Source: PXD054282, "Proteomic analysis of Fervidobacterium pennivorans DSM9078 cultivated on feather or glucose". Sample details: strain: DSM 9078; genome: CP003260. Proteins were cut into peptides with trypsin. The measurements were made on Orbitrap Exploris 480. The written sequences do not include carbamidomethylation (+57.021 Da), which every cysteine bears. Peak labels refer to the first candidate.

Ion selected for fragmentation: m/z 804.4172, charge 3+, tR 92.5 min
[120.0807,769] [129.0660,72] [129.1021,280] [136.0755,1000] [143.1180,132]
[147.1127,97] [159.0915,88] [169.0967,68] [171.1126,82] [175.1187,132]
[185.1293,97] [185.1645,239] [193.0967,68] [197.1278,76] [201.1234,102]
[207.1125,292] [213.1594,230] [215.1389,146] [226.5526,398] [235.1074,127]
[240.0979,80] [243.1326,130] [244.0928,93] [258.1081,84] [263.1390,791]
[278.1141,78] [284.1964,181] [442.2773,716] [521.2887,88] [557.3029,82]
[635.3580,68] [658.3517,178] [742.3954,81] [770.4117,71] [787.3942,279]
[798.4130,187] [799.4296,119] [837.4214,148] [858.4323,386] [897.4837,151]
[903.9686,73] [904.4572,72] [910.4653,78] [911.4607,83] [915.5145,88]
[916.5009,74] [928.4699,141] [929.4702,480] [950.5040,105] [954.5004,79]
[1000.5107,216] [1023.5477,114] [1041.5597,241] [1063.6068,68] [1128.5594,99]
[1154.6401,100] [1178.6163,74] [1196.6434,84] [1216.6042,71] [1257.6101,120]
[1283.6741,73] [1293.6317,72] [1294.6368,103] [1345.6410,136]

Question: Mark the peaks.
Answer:
m/z 442.2773: y4
m/z 929.4702: y9
m/z 858.4323: y8
m/z 787.3942: y7
m/z 1041.5597: b10
m/z 1000.5107: y10
m/z 798.4130: parent-H2O^3
m/z 658.3517: y6
m/z 215.1389: a2
m/z 928.4699: b9
m/z 175.1187: y1
m/z 243.1326: b2
m/z 1257.6101: y12
m/z 1023.5477: b10-H2O
m/z 1154.6401: b11
m/z 1128.5594: y11
m/z 521.2887: b10^2
m/z 911.4607: b9-NH3
m/z 557.3029: y5
m/z 742.3954: y14^2
m/z 910.4653: b9-H2O
m/z 1283.6741: b12

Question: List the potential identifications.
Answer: ELGGKSLDQLIEQAAAETDPAVR
ID confidence: confident, 99%